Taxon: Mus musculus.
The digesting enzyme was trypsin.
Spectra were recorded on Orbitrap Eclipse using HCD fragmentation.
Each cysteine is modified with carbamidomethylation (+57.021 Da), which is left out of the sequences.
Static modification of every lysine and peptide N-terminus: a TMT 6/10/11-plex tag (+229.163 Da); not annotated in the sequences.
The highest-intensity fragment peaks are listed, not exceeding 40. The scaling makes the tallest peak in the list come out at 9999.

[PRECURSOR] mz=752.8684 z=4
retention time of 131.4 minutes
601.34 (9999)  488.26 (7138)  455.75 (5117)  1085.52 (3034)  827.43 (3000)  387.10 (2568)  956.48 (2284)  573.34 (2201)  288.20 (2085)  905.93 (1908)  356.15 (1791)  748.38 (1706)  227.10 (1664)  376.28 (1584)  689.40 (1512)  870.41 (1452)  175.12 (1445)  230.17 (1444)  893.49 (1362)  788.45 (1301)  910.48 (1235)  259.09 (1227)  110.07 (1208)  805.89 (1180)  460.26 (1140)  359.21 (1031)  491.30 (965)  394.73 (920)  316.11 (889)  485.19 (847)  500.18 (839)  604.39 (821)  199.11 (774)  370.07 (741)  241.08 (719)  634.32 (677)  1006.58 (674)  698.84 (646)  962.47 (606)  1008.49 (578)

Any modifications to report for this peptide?
None.

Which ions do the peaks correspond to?
175.12 y(1) +R, 288.20 y(2) +L, 573.34 y(4) +RE, 910.48 y(7) +HAE, 455.75 y(7)^2, 634.32 y(10)^2 +EID, 698.84 y(11)^2 +E, 748.38 y(12)^2 +V, 805.89 y(13)^2 +D, 870.41 y(14)^2 +E, 905.93 y(15)^2 +A, 962.47 y(16)^2 +L, 359.21 b(1) +E, 488.26 b(2) +E, 601.34 b(3) +I, 827.43 b(5) +PE, 956.48 b(6) +E, 1085.52 b(7) +E, 1008.49 y(8)-NH3, 460.26 a(2), 199.11 int PE-CO, 227.10 int PE, 241.08 int EE-H2O, 259.09 int EE, 316.11 int AED, 356.15 int PEE, 485.19 int PEEE, 110.07 immonium H, 230.17 intact tag

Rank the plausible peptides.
{"EEIPEEELAEDVEEIDHAERELR": "very high"}

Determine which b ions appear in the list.
b1, b2, b3, b5, b6 and b7.